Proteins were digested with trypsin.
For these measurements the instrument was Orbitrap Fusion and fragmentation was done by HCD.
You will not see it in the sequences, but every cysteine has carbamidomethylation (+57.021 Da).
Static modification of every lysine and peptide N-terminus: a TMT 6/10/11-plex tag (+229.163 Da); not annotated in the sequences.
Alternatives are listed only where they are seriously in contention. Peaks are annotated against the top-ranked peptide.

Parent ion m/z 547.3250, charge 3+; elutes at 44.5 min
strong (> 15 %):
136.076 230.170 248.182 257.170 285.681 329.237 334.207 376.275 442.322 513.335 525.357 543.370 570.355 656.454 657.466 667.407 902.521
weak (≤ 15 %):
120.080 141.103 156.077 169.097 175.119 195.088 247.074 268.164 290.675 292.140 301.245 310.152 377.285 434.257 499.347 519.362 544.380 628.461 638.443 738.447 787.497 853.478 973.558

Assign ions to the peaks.
376.275	y1
230.170	intact tag
902.521	b6
257.170	y2^2
543.370	b3
656.454	b4
570.355	y3
334.207	y4^2
667.407	y4
442.322	b2
329.237	b1
285.681	y3^2
513.335	y2
525.357	b3-H2O
301.245	a1
638.443	b4-H2O
973.558	b7
247.074	int MD
787.497	b5
195.088	int GH
738.447	y5
853.478	y6
141.103	int AP-CO
628.461	a4
292.140	int PGH
169.097	int AP

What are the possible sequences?
VITLMDAPGHK (confidence 99%)

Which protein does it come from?
HBS1-like protein (HBS1L, Q9Y450), residues 339 to 349.

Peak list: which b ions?
b1, b2, b3, b4, b5, b6 and b7.